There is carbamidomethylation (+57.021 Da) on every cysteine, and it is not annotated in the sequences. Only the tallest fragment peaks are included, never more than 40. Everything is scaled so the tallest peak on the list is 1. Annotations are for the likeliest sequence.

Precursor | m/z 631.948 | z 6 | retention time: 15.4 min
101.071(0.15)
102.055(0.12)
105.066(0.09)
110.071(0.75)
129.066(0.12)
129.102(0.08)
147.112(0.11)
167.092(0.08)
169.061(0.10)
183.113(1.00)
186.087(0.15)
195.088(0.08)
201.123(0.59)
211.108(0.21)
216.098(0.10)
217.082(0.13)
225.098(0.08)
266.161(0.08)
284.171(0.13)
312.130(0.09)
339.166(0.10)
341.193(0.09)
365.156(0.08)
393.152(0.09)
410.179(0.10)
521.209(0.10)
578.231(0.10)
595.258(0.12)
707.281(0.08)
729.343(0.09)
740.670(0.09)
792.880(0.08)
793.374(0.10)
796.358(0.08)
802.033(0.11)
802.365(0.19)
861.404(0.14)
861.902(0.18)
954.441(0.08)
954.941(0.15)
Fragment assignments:
147.112,y1 +K
284.171,y2 +H
341.193,y3 +G
729.343,y13++
793.374,y14++ +Q
861.902,y15++ +H
954.941,y16++ +W
740.670,y19+++ +SSH
802.365,y21+++ +GQ
129.102,y1-H2O
266.161,y2-H2O
211.108,b2-H2O
339.166,b3-H2O
102.055,a1
201.123,a2
167.092,int. GH-CO
186.087,int. QG
195.088,int. GH
216.098,int. SQ
217.082,int. TD
225.098,int. SH
312.130,int. SSH
410.179,int. QGSH
101.071,imm Q
110.071,imm H
Sequences that fit:
1) EVQGSHQGQTDSQGQSSHWHQTDRQGQSSQQ(deam)GHK, speculative
2) EVQGSHQGQTDSQGQSSHWHQTDRQ(deam)GQSSQQGHK, speculative
3) EVQGSHQGQTDSQGQSSHWHQTDRQGQSSQ(deam)QGHK, speculative
4) EVQGSHQGQTDSQGQSSHWHQTDRQGQ(deam)SSQQGHK, speculative
The peaks do not settle the modification site.
Observed mass: 3785.644 Da

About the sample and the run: Taxon: Mus musculus. Sample details: material: stomach. The proteins had been digested by trypsin. The instrument in this experiment was LTQ Orbitrap Velos.